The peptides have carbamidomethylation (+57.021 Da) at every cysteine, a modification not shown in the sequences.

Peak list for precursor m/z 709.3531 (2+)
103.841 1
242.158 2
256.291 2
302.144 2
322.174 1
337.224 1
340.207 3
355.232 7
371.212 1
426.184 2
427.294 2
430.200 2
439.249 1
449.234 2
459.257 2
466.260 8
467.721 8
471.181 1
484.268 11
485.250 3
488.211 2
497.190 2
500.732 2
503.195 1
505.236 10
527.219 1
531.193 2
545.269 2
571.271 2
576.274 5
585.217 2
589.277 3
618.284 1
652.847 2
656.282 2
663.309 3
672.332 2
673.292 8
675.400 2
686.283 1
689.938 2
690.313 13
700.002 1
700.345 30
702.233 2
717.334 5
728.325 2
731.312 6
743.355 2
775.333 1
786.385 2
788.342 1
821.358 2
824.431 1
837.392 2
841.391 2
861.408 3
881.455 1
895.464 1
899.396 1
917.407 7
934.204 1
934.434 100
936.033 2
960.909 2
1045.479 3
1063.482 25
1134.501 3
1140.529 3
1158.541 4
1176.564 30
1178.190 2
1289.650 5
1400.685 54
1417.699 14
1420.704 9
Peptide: QILEPFNAWDGK
Confidence: confident, 99%
Lower-ranked matches: none in contention
PTMs: none
Monoisotopic mass: 1416.7038 Da
Explained intensity: 65%
Protein match: Aconitate hydratase, mitochondrial (PDIGIT_LOCUS11642, A0A9W4UKW9)
Residues: 566-577
Taxon: Periconia digitata
Neutral mass: 1416.692 Da
Cleavage: one end was not made by the enzyme
Residues whose order the peaks leave open: W9-K12
Assignments:
337.224	b3-H2O
355.232	b3
466.260	b4-H2O
467.721	y8++
484.268	b4
488.211	y4-NH3
505.236	y4
576.274	y5
673.292	y6-NH3
690.313	y6
700.345	parent-H2O++
731.312	int. PFNAWD
824.431	b7-H2O
837.392	y7
895.464	b8-H2O
917.407	y8-NH3
934.434	y8
1045.479	y9-H2O
1063.482	y9
1158.541	y10-H2O
1176.564	y10
1289.650	y11
1417.699	parent

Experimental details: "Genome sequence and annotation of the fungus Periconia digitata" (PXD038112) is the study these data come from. The sample material stems from Periconia digitata. Proteins were cut into peptides with trypsin. The mass spectrometer was timsTOF Pro.